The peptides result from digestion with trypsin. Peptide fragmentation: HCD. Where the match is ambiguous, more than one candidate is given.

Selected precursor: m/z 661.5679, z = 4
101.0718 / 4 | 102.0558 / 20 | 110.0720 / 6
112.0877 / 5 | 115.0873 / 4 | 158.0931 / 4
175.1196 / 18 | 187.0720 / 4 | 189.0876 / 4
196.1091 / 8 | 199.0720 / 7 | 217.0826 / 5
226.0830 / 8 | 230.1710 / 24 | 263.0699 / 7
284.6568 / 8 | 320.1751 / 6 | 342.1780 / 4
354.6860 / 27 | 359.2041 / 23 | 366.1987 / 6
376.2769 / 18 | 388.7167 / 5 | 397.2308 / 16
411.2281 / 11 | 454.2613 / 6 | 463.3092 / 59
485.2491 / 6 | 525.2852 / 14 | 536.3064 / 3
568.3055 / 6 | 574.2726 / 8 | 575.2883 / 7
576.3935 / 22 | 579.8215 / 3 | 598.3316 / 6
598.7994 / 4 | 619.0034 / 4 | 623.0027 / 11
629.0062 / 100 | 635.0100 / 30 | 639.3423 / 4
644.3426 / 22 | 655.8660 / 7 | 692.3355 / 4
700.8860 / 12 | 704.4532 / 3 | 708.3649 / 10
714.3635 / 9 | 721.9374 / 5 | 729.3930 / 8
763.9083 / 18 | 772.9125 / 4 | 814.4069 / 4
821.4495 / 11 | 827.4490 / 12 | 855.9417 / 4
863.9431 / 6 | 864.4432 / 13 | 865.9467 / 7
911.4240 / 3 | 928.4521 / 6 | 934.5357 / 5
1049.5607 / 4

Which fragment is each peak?
m/z 376.2769: y1
m/z 463.3092: y2
m/z 576.3935: y3
m/z 704.4532: y4
m/z 454.2613: b2
m/z 568.3055: b3
m/z 284.6568: b3++
m/z 639.3423: b4
m/z 320.1751: b4++
m/z 574.2726: b8++
m/z 708.3649: b5-H3PO4
m/z 354.6860: b5-H3PO4++
m/z 821.4495: b6-H3PO4
m/z 411.2281: b6-H3PO4++
m/z 934.5357: b7-H3PO4
m/z 1049.5607: b8-H3PO4
m/z 525.2852: b8-H3PO4++
m/z 598.7994: b9-H3PO4++
m/z 101.0718: imm Q
m/z 102.0558: imm E
m/z 110.0720: imm H
m/z 230.1710: whole tag

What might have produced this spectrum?
(+229.16)-SHNAS(+79.97)IIDM(+15.99)GEESENQLSK(+229.16)
Chance of being right: 99%
Alternatives: n/a

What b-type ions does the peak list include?
b2, b3, b4 and b8.